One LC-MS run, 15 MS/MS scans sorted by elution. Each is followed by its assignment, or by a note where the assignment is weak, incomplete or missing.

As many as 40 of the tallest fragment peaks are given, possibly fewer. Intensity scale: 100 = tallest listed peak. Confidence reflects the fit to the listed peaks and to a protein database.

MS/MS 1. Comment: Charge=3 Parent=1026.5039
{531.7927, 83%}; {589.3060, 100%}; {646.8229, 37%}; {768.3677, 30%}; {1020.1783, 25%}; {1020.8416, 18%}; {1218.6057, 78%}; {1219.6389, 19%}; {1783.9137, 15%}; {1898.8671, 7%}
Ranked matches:
#1 LMAIREANEAQIAEGADDDRFPVYPQR with an M+2 precursor: possible
Marked peaks: y8++ = 531.7927, y9++ +D = 589.3060, y10++ +D = 646.8229, y13++ +GAD = 768.3677, b18 = 1898.8671, p-NH3+++ = 1020.1783

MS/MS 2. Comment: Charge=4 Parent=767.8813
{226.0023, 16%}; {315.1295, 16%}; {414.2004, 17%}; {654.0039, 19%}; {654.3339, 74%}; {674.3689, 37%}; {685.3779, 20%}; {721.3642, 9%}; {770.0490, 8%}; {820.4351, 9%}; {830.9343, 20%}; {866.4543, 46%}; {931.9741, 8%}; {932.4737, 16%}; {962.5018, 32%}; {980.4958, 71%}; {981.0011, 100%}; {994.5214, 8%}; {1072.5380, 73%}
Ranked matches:
#1 ADQVQAFYPSPMASATAMYHSGKNPLRK with an M+2 precursor: probable
Marked peaks: y15++ = 830.9343, y16++ +A = 866.4543, y17++ +M = 931.9741, y18++ +P = 980.4958, y18+++ = 654.0039, y20++ +PS = 1072.5380, b3 +ADQ = 315.1295, b4 +V = 414.2004, y18+++ isotope = 654.3339, y17++ isotope = 932.4737, y18++ isotope = 981.0011

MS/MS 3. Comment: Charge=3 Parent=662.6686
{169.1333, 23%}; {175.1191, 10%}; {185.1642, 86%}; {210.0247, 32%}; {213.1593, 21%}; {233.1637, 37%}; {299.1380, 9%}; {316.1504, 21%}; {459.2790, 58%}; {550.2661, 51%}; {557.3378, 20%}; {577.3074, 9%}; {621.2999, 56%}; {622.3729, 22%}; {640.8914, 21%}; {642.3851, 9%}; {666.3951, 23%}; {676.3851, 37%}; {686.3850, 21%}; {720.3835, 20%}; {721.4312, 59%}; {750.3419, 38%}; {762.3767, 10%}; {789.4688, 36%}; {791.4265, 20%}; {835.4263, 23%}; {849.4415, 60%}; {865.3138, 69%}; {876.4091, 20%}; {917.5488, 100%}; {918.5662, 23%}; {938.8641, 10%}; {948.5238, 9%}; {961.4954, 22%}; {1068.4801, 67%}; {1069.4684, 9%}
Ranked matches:
#1 VIKGFMIQGGGFEAGMSQK with an M+1 precursor: probable
Marked peaks: y5 = 550.2661, y6 +A = 621.2999, y7 +E = 750.3419, y11 = 1068.4801, b2 +VI = 213.1593, b6 = 676.3851, b7 +I = 789.4688, a2 = 185.1642

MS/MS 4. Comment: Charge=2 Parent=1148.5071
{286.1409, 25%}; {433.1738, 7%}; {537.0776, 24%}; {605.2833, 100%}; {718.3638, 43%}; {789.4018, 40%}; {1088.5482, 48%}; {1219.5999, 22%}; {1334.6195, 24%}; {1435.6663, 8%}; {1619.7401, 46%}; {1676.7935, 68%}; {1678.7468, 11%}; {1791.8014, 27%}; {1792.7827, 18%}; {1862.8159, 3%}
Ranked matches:
#1 GDIM[Oxidation]ADGPSTDMGELALGQNMR with an M+1 precursor: confident
Marked peaks: y5 = 605.2833, y6 +L = 718.3638, y7 +A = 789.4018, y10 +GEL = 1088.5482, y11 +M = 1219.5999, y12 +D = 1334.6195, y13 +T = 1435.6663, y15 +PS = 1619.7401, y16 +G = 1676.7935, y17 +D = 1791.8014, y18 +A = 1862.8159, b3 +GDI = 286.1409, b4 +M[Oxidation] = 433.1738

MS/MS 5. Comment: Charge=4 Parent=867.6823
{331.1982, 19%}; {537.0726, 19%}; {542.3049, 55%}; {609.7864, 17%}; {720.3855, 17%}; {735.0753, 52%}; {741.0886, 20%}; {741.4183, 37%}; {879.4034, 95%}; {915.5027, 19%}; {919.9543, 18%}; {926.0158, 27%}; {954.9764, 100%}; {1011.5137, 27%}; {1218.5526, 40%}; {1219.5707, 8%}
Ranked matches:
#1 VLVTDHHLPGEQLPDADAIINPNQPGC[Carbamidomethyl]SFPSK with an M+1 precursor: possible
Marked peaks: y3 +PSK = 331.1982, y8 = 879.4034, y11 +PNQ = 1218.5526, y11++ = 609.7864, b8 = 915.5027, b13++ = 720.3855, b18++ = 954.9764, b19++ +I = 1011.5137, y23-NH3++ = 1219.5707

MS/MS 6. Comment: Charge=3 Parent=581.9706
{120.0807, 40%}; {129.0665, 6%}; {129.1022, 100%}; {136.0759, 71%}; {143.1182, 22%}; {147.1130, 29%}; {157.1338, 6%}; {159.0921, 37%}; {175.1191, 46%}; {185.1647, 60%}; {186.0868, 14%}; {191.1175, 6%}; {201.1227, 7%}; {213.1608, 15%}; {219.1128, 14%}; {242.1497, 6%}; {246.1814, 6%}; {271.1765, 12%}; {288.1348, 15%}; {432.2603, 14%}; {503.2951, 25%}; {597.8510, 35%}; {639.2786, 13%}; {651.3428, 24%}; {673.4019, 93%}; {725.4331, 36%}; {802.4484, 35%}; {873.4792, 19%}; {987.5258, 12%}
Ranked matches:
#1 AGGLGNGEVNAEGLAWVK with an M+2 precursor: probable
Marked peaks: y1 +K = 147.1130, y2 +V = 246.1814, y3 +W = 432.2603, y4 +A = 503.2951, y6 +GL = 673.4019, y7 +E = 802.4484, y8 +A = 873.4792, y9 +N = 987.5258, b2 +AG = 129.0665, b3 +G = 186.0868, y1-H2O = 129.1022, b8-NH3 = 639.2786, int. GLA = 242.1497, immonium W = 159.0921

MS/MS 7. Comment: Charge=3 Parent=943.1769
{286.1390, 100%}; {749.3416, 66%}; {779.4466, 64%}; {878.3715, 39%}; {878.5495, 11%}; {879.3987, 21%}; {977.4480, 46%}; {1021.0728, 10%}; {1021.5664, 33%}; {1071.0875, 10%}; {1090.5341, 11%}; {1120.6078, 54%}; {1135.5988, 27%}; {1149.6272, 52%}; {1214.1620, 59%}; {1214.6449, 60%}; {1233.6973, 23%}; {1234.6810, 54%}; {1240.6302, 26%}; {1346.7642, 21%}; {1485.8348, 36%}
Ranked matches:
#1 GVEIESAVADGKHSVILNQVTYGIAVR with an M+2 precursor: probable
Marked peaks: y7 = 779.4466, y10 +NQV = 1120.6078, y11 +L = 1233.6973, y12 +I = 1346.7642, y19++ = 1021.0728, y22++ +SAV = 1149.6272, y23++ +E = 1214.1620, b3 +GVE = 286.1390, y19++ isotope = 1021.5664

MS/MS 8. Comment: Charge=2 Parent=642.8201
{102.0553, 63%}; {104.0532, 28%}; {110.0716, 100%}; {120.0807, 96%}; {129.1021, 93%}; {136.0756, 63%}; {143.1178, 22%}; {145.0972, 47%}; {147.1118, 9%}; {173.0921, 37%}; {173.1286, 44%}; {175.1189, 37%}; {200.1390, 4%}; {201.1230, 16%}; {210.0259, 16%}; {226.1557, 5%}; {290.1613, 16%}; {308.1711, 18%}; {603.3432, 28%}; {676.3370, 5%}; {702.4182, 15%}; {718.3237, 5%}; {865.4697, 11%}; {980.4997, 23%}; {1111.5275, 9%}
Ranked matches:
#1 TAMDYVVESLR with an M+1 precursor: confident
Marked peaks: y1 +R = 175.1189, y5 = 603.3432, y6 +V = 702.4182, y7 +Y = 865.4697, y8 +D = 980.4997, y9 +M = 1111.5275, b2 +TA = 173.0921, a2 = 145.0972, immonium E = 102.0553, immonium M = 104.0532, immonium Y = 136.0756

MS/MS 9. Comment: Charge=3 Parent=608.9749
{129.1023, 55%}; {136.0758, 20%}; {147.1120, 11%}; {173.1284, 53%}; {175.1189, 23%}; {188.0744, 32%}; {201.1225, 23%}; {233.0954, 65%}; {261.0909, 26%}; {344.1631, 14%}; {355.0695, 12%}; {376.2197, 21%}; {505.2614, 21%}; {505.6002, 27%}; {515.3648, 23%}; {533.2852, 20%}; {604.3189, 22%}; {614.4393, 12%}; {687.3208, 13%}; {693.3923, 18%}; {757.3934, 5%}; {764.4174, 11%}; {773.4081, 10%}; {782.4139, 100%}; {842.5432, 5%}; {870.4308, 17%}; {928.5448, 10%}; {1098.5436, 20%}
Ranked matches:
#1 MEPNRFGDIAAFVSAAK with an M+1 precursor: probable
Marked peaks: y1 +K = 147.1120, y4 +SAA = 376.2197, y7 +AFV = 693.3923, y8 +A = 764.4174, y15++ = 782.4139, b2 +ME = 261.0909, y1-H2O = 129.1023, y2-NH3 = 201.1225, y15-H2O++ = 773.4081, a2 = 233.0954, int. PNRFGD = 687.3208

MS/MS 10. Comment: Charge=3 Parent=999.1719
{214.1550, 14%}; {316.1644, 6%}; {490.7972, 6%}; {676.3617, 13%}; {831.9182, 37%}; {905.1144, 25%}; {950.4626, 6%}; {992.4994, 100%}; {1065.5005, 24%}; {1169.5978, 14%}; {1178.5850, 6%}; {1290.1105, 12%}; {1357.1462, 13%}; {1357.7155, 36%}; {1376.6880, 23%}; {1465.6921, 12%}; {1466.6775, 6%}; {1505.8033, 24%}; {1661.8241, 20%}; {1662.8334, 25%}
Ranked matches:
#1 QLADEVGDKVLYPVSEAIDKTMWEQK with an M+3 precursor: possible
#2 Q[Deamidated]LADEVGDKVLYPVSEAIDKTMWEQK with an M+2 precursor: unlikely
Marked peaks for the leading candidate: y7 = 950.4626, y8 +D = 1065.5005, y9 +I = 1178.5850, y12 +SEA = 1465.6921, y14 +PV = 1661.8241, a2 = 214.1550, p-NH3+++ = 992.4994, y14 isotope = 1662.8334

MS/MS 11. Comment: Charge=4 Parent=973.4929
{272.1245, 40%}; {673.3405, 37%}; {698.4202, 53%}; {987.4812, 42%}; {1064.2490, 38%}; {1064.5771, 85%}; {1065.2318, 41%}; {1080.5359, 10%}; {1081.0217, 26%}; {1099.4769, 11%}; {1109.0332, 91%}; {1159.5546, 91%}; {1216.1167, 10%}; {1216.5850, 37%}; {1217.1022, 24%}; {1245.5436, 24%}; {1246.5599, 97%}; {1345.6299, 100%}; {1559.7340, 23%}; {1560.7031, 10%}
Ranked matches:
#1 DKGVNYTAPQSLAIITGWGQSMEGTINDKDPVIVDR with an M+2 precursor: possible
Marked peaks: y6 = 698.4202, y18++ = 987.4812, y20++ +GW = 1109.0332, y21++ +T = 1159.5546, b13++ = 673.3405

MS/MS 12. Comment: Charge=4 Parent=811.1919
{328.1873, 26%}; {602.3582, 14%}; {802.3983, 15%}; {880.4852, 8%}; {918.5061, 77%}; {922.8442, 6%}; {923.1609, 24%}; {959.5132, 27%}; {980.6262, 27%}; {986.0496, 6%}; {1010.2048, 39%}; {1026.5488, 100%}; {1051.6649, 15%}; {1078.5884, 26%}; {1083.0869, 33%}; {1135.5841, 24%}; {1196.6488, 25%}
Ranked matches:
#1 IVDFGAFVNILPGKDGLVHISMLSDARVEK with an M+1 precursor: probable
Marked peaks: y5 = 602.3582, y10 = 1135.5841, y19++ = 1026.5488, y20++ +L = 1083.0869, y22++ +NI = 1196.6488, y26+++ = 922.8442, y28+++ +DF = 1010.2048, b3 +IVD = 328.1873, b25+++ = 880.4852

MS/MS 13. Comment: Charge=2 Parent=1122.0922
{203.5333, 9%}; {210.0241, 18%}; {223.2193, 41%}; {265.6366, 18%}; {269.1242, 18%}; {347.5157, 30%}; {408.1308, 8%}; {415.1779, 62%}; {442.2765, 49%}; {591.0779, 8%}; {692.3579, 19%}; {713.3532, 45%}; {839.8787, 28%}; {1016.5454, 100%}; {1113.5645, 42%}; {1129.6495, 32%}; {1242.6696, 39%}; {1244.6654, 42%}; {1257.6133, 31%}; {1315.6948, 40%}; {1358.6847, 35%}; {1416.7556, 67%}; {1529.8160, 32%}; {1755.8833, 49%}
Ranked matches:
#1 AVDEVQALTADLPKDLGSMLR with an M+1 precursor: probable
Marked peaks: y9 = 1016.5454, y10 +L = 1129.6495, y11 +D = 1244.6654, y12 +A = 1315.6948, y13 +T = 1416.7556, y14 +L = 1529.8160, b4 = 415.1779, b7 +VQA = 713.3532, b11 = 1113.5645

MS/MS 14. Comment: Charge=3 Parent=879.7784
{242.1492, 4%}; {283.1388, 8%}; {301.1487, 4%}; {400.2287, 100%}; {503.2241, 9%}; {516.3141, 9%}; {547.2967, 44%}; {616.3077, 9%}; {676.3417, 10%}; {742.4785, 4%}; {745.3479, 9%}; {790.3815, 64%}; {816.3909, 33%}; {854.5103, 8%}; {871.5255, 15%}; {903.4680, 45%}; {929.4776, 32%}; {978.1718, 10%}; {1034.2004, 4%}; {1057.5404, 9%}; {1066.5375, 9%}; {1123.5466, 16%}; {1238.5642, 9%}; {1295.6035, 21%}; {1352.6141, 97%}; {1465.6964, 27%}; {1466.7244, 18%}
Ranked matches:
#1 ATQMALEAIQILGGN[Deamidated]GYINEFPAGR with an M+2 precursor: probable
Marked peaks: y4 = 400.2287, y5 +F = 547.2967, y6 +E = 676.3417, y7 +N = 790.3815, y8 +I = 903.4680, y9 +Y = 1066.5375, y10 +G = 1123.5466, y11 +N[Deamidated] = 1238.5642, y12 +G = 1295.6035, y13 +G = 1352.6141, y14 +L = 1465.6964, b3 +ATQ = 301.1487, b5 +MA = 503.2241, b6 +L = 616.3077, b7 +E = 745.3479, b8 +A = 816.3909, b9 +I = 929.4776, b10 +Q = 1057.5404, b3-H2O = 283.1388, int. IQ = 242.1492

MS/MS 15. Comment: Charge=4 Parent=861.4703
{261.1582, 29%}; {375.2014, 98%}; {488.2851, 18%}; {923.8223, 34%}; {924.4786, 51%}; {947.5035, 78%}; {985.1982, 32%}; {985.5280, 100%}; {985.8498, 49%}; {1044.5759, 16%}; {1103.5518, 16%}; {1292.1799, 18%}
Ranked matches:
#1 FLNLIAGEPDISRVPIMIDSSKWEVIEAGLK with an M+2 precursor: possible
Marked peaks: y9 = 1044.5759, y25+++ = 923.8223, y26+++ +A = 947.5035, y27+++ +I = 985.1982, b2 +FL = 261.1582, b3 +N = 375.2014, b4 +L = 488.2851, b23++ = 1292.1799, y27+++ isotope = 985.5280

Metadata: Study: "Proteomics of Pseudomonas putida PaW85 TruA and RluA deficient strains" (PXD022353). Biological source: Pseudomonas putida KT2440. The enzyme used for digestion was trypsin. The instrument used was LTQ Orbitrap XL.